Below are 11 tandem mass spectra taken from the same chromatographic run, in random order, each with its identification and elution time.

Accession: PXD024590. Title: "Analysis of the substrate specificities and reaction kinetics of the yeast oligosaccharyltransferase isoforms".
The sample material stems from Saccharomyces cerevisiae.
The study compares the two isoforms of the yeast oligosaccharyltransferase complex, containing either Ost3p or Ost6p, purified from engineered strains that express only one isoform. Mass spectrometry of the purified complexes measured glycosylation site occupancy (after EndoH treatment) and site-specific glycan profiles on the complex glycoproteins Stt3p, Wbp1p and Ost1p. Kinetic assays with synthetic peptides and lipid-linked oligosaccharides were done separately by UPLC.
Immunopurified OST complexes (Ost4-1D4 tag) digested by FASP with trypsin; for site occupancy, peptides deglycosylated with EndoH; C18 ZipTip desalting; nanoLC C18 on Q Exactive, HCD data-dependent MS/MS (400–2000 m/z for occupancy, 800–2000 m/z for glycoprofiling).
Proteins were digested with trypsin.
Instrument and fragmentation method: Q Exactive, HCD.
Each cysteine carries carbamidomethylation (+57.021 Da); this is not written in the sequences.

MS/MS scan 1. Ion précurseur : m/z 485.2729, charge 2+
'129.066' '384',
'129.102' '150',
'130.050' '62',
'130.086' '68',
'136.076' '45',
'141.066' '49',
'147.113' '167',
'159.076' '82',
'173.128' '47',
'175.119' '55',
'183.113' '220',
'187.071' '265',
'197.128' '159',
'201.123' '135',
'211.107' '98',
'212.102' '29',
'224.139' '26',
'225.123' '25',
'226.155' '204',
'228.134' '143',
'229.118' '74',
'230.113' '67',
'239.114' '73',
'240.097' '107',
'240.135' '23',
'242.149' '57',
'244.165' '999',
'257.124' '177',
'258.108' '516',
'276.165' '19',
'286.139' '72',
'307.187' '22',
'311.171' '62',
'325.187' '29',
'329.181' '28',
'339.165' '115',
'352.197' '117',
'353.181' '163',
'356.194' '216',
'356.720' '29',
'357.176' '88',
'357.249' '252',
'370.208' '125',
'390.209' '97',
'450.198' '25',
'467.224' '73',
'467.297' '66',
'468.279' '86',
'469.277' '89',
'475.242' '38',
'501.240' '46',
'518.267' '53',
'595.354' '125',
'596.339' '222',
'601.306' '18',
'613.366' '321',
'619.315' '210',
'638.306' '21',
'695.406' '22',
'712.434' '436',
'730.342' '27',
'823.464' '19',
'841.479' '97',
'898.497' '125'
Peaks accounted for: y1 at 147.113, y2 at 244.165, y3 at 357.249, y5 at 613.366, y5(2+) at 307.187, y6 at 712.434, y6(2+) at 356.720, y7 at 841.479, y8 at 898.497, b2 at 129.066, b3 at 258.108, b4 at 357.176, y1-H2O at 129.102, y1-NH3 at 130.086, y2-H2O at 226.155, y4-H2O at 467.297, y4-NH3 at 468.279, y5-NH3 at 596.339, y6-NH3 at 695.406, y7-H2O at 823.464, b3-H2O at 240.097, b4-H2O at 339.165, b5-H2O at 467.224, a3 at 230.113, a4 at 329.181, GE-CO internal at 159.076, GE internal at 187.071, EV-CO internal at 201.123, EV-H2O internal at 211.107, VQ internal at 228.134, EV internal at 229.118, QL internal at 242.149, QQ internal at 257.124, GEV internal at 286.139, VQQ internal at 356.194, QQL internal at 370.208, VQQL internal at 469.277
Likeliest peptide: AGEVQQLPK, confident
Retention time: 22.1 min

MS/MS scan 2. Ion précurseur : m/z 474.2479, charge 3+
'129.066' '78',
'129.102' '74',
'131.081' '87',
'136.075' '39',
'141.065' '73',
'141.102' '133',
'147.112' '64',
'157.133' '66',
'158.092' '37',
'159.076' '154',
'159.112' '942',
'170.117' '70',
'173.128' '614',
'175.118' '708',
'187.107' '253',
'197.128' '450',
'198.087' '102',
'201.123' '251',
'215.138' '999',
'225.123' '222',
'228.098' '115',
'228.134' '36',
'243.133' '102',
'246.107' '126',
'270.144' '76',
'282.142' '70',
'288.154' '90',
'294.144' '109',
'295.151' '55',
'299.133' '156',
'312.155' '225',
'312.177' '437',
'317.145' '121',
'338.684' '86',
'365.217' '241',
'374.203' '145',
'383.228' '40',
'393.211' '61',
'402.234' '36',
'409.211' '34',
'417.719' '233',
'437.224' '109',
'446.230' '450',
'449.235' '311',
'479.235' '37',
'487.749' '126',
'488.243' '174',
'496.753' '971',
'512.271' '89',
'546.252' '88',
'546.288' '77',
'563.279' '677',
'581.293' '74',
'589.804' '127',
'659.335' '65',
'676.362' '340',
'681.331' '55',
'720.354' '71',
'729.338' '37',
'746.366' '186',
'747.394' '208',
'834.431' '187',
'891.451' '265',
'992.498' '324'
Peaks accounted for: y1 at 175.118, y2 at 312.177, y3 at 449.235, y3(2+) at 225.123, y4 at 563.279, y4(2+) at 282.142, y5 at 676.362, y5(2+) at 338.684, y6 at 747.394, y6(2+) at 374.203, y7 at 834.431, y7(2+) at 417.719, y8 at 891.451, y8(2+) at 446.230, y9 at 992.498, y9(2+) at 496.753, y10(2+) at 546.288, y11(2+) at 589.804, b2 at 243.133, y1-NH3 at 158.092, y2-NH3 at 295.151, y4-NH3 at 546.252, y5-NH3 at 659.335, y8-H2O(2+) at 437.224, y9-H2O(2+) at 487.749, y9-NH3(2+) at 488.243, y11-NH3(2+) at 581.293, b3-H2O at 312.155, b5-H2O at 512.271, a2 at 215.138, TG-CO internal at 131.081, TG-H2O internal at 141.065, TG internal at 159.076, SV-CO internal at 159.112, LS-CO internal at 173.128, SV internal at 187.107, LS internal at 201.123, TGS-H2O internal at 228.098, IN internal at 228.134, TGS internal at 246.107, SVT-H2O internal at 270.144, SVT internal at 288.154, TGSA internal at 317.145
Likeliest peptide: ELSVTGSAINHHR, confident
Retention time: 18.5 min

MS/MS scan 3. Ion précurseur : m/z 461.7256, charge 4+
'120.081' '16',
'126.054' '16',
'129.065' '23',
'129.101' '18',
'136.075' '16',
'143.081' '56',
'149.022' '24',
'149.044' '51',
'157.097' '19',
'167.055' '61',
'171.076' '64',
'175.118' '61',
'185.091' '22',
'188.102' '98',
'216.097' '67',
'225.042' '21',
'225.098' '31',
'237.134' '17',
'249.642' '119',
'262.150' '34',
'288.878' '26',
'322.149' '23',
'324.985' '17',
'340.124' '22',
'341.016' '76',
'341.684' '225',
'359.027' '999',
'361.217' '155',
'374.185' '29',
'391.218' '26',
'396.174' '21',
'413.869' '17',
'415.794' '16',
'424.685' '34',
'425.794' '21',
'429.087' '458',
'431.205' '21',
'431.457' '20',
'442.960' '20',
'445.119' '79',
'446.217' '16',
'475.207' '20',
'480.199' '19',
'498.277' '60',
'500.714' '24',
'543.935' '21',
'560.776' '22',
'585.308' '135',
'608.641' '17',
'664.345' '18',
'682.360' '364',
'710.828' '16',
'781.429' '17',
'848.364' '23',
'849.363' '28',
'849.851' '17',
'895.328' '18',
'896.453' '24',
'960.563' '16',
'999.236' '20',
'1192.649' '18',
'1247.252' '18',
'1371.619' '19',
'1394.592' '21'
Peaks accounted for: y1 at 175.118, y2 at 262.150, y3 at 361.217, y4 at 498.277, y4(2+) at 249.642, y5 at 585.308, y6 at 682.360, y6(2+) at 341.684, y7 at 781.429, y7(2+) at 391.218, y8 at 896.453, y10(2+) at 560.776, y10(3+) at 374.185, b2 at 216.097, y6-H2O at 664.345, a2 at 188.102, PSH internal at 322.149, SHD internal at 340.124
Likeliest peptide: NTGSNLHSHDVPSHVSR, confident
Retention time: 10.1 min

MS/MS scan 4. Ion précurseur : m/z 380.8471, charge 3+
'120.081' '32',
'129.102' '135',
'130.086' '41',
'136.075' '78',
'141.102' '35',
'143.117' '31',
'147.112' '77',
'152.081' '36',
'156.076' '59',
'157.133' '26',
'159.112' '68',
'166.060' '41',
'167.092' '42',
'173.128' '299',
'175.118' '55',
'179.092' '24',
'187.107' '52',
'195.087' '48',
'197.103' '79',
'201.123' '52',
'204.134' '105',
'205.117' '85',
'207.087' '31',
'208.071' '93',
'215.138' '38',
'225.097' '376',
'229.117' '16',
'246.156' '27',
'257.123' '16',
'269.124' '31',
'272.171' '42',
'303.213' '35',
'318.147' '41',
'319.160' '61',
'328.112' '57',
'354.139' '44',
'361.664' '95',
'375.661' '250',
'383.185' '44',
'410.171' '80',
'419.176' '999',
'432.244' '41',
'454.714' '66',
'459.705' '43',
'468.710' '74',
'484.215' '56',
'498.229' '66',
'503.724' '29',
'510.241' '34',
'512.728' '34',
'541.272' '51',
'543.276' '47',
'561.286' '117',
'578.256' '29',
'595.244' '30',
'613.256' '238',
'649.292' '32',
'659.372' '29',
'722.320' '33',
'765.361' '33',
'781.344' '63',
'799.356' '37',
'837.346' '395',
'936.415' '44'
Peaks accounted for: y2 at 205.117, b2 at 225.097, b3 at 354.139, b4 at 510.241, b6 at 722.320, b6(2+) at 361.664, b7 at 837.346, b7(2+) at 419.176, b8 at 936.415, b8(2+) at 468.710, y2-H2O at 187.107, b2-H2O at 207.087, b7-H2O(2+) at 410.171, b8-H2O(2+) at 459.705, a2 at 197.103, PDD internal at 328.112, RPDD internal at 484.215, ERPD internal at 498.229
Likeliest peptide: SHERPDDVSV, confident
Retention time: 16.7 min

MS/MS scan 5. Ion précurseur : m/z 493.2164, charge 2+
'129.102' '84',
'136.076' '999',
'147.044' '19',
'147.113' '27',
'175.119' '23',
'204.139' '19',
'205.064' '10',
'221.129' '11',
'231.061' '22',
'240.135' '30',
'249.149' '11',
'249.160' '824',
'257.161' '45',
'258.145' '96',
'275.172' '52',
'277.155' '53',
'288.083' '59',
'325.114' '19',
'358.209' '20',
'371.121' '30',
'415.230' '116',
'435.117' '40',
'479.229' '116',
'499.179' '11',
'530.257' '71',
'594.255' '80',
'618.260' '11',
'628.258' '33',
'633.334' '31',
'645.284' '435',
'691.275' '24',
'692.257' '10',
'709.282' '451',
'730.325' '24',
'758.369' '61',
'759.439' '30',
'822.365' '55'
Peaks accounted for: y1 at 147.113, y2 at 275.172, y4 at 479.229, y5 at 594.255, y6 at 709.282, y7 at 822.365, b2 at 277.155, y1-H2O at 129.102, y2-H2O at 257.161, y2-NH3 at 258.145, y3-CH4SO at 358.209, y4-CH4SO at 415.230, y5-CH4SO at 530.257, y6-CH4SO at 645.284, y6-H2O at 691.275, y6-NH3 at 692.257, y7-CH4SO at 758.369, a2 at 249.160, GM[Oxidation] internal at 205.064, DD internal at 231.061, DDG internal at 288.083, DDGM[Oxidation] internal at 435.117, imm(Y) at 136.076
Likeliest peptide: YIDDGM[Oxidation]QK, confident
Retention time: 12.1 min

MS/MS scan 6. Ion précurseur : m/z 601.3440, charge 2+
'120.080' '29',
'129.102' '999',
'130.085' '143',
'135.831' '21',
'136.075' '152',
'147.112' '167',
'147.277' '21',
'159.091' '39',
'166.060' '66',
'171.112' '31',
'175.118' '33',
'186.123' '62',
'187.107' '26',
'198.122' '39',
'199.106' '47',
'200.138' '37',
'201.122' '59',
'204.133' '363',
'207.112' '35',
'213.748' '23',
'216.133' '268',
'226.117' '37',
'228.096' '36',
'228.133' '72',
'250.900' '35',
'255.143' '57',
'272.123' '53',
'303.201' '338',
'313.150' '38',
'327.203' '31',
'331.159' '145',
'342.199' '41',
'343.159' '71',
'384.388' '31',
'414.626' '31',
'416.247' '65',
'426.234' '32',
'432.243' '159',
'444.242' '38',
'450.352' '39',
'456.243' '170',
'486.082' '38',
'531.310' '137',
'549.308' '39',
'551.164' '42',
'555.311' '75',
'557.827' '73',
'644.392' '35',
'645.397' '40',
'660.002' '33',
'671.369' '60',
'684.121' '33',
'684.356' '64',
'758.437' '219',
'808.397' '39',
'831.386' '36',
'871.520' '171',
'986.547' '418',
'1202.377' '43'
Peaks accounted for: y1 at 147.112, y2 at 204.133, y3 at 303.201, y4 at 432.243, y5 at 531.310, y6 at 644.392, y7 at 758.437, y8 at 871.520, y9 at 986.547, y10(2+) at 557.827, b2 at 216.133, b3 at 331.159, b4 at 444.242, b6 at 671.369, y1-H2O at 129.102, y1-NH3 at 130.085, y2-H2O at 186.123, y2-NH3 at 187.107, y10-NH3(2+) at 549.308, b2-H2O at 198.122, b2-NH3 at 199.106, b3-H2O at 313.150, b4-H2O at 426.234, a4 at 416.247, IN-CO internal at 200.138, IN internal at 228.133, NIV internal at 327.203, IVE internal at 342.199, DIN internal at 343.159, DINI internal at 456.243
Likeliest peptide: SKDINIVEVGK, confident
Retention time: 31.9 min

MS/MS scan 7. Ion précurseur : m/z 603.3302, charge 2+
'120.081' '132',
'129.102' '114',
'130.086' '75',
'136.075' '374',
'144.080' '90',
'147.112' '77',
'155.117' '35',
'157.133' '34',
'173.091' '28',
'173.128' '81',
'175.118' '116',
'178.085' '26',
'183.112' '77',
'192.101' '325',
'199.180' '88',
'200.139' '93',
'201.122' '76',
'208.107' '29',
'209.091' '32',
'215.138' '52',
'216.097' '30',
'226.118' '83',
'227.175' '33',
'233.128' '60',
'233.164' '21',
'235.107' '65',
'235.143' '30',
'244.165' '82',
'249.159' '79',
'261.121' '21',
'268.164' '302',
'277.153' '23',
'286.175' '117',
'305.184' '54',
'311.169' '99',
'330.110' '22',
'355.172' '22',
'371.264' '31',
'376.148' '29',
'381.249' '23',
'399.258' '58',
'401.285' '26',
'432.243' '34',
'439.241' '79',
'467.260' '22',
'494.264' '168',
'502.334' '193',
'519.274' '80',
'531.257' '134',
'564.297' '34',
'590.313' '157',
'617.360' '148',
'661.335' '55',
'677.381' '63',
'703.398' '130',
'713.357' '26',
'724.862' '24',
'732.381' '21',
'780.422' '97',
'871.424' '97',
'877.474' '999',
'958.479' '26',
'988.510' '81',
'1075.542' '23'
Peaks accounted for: y1 at 175.118, y3 at 401.285, y4 at 502.334, y5 at 617.360, y6 at 780.422, y7 at 877.474, y7(2+) at 439.241, b2 at 201.122, y8-NH3 at 988.510, y8-H2O(2+) at 494.264, y9-NH3 at 1075.542, b2-H2O at 183.112, b3-H2O at 311.169, a2 at 173.128, LL-CO internal at 199.180, TL internal at 215.138, SQ internal at 216.097, QP internal at 226.118, LL internal at 227.175, PY-CO internal at 233.128, PY internal at 261.121, PYD internal at 376.148, imm(Y) at 136.075
Likeliest peptide: LSQPYDTLLR, confident
Retention time: 58.8 min

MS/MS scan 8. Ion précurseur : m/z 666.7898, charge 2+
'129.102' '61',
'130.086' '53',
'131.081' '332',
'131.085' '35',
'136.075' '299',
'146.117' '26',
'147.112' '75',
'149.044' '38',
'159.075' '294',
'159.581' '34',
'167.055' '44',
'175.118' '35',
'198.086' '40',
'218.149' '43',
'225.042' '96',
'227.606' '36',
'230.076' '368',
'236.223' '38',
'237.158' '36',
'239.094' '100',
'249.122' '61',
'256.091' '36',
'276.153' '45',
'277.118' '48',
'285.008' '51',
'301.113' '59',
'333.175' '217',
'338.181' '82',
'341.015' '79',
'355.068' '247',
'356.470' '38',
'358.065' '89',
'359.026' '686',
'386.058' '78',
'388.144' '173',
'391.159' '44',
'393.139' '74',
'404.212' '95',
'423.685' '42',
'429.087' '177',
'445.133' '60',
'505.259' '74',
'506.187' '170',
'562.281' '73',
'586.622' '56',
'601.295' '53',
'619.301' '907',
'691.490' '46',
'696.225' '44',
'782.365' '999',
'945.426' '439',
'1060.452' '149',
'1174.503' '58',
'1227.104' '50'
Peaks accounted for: y1 at 147.112, y2 at 276.153, y3 at 333.175, y4 at 404.212, y5 at 505.259, y6 at 562.281, y7 at 619.301, y8 at 782.365, y9 at 945.426, y10 at 1060.452, y11 at 1174.503, b2 at 159.075, b4 at 388.144, y1-H2O at 129.102, y1-NH3 at 130.086, y7-H2O at 601.295, b3-NH3 at 256.091, a2 at 131.081, ND internal at 230.076, AND internal at 301.113, NDY internal at 393.139, imm(Y) at 136.075
Likeliest peptide: SANDYYGGTAGEK, confident
Retention time: 20.9 min

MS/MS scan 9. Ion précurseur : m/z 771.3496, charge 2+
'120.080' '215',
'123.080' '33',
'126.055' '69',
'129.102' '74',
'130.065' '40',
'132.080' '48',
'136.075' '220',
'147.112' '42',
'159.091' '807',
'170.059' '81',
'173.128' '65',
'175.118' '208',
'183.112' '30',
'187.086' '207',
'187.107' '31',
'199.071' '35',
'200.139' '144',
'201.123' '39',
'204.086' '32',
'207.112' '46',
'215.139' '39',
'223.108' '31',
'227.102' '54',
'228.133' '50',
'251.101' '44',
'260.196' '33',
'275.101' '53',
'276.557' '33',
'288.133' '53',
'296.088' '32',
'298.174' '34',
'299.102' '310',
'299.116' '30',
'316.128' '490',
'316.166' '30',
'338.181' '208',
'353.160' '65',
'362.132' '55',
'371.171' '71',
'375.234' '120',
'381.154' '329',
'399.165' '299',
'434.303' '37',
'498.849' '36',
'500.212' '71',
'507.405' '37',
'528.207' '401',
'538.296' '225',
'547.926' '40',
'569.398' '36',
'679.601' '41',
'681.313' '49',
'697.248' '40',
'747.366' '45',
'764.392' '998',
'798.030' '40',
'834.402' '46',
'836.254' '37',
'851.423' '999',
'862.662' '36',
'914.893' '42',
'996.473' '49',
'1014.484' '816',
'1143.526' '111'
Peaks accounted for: y1 at 175.118, y3 at 375.234, y4 at 538.296, y6 at 764.392, y7 at 851.423, y8 at 1014.484, y9 at 1143.526, b3 at 399.165, b4 at 528.207, y6-NH3 at 747.366, y7-NH3 at 834.402, y8-H2O at 996.473, b3-H2O at 381.154, a3 at 371.171, a4 at 500.212, SI-CO internal at 173.128, SI-H2O internal at 183.112, SI internal at 201.123, YS-CO internal at 223.108, PE internal at 227.102, YS internal at 251.101, TW internal at 288.133, WE internal at 316.128, imm(Y) at 136.075, imm(W) at 159.091
Likeliest peptide: [Gln->pyro-Glu]-QTWEYSPEYSIR, confident
Retention time: 82.6 min

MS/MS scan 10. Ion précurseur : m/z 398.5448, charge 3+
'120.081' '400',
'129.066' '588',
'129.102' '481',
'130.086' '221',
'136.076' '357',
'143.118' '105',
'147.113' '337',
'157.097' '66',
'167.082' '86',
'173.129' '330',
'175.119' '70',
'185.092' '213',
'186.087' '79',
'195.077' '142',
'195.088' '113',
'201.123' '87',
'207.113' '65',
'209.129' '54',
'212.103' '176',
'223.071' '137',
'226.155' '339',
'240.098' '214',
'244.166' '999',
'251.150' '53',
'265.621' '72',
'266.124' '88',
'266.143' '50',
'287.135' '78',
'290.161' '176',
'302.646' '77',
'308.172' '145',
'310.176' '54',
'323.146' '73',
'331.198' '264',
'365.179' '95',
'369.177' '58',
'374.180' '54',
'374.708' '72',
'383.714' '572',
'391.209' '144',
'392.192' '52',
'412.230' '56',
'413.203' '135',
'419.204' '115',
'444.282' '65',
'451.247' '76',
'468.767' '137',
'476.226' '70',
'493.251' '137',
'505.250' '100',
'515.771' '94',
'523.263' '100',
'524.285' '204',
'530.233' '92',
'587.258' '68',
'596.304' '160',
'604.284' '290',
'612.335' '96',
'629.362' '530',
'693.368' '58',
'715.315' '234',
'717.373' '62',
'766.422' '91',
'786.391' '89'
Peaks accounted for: y1 at 147.113, y2 at 244.166, y3 at 331.198, y4 at 444.282, y6 at 629.362, y7 at 766.422, y7(2+) at 383.714, y9(2+) at 468.767, y1-H2O at 129.102, y1-NH3 at 130.086, y2-H2O at 226.155, y3-H2O(2+) at 157.097, y6-NH3 at 612.335, y7-H2O(2+) at 374.708, y10-NH3(2+) at 524.285, b2-H2O at 240.098, b6-H2O at 604.284, b6-H2O(2+) at 302.646, a3 at 287.135, GLH internal at 308.172, HGQ internal at 323.146
Likeliest peptide: EQGLHGQLSPK, probable
Retention time: 16.2 min

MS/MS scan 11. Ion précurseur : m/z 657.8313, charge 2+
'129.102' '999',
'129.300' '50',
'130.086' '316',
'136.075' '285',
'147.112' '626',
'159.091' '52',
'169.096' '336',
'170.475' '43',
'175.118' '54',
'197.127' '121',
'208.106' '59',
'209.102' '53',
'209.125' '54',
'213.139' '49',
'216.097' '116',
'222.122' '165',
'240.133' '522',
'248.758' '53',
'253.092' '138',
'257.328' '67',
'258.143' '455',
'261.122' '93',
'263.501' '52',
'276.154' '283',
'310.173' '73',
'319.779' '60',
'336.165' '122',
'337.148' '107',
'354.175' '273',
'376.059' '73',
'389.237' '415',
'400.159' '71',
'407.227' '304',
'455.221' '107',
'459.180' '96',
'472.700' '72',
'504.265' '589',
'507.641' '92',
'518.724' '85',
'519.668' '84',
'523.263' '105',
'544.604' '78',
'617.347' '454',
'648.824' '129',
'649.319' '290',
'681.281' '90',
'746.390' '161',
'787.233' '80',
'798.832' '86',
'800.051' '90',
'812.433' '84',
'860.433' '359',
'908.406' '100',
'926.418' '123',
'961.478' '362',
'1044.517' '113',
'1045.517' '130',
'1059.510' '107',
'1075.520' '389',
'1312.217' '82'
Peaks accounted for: y1 at 147.112, y2 at 276.154, y3 at 389.237, y4 at 504.265, y5 at 617.347, y6 at 746.390, y7 at 860.433, y8 at 961.478, y9 at 1075.520, b2 at 240.133, b3 at 354.175, b4 at 455.221, b8 at 926.418, y1-H2O at 129.102, y1-NH3 at 130.086, y2-H2O at 258.143, b2-H2O at 222.122, b3-H2O at 336.165, b3-NH3 at 337.148, b6-NH3 at 681.281, b8-H2O at 908.406, precursor-H2O(2+) at 648.824, precursor-NH3(2+) at 649.319, NT internal at 216.097, NTNE internal at 459.180
Likeliest peptide: [Gln->pyro-Glu]-QKNTNEIDLEK, confident
Retention time: 30.6 min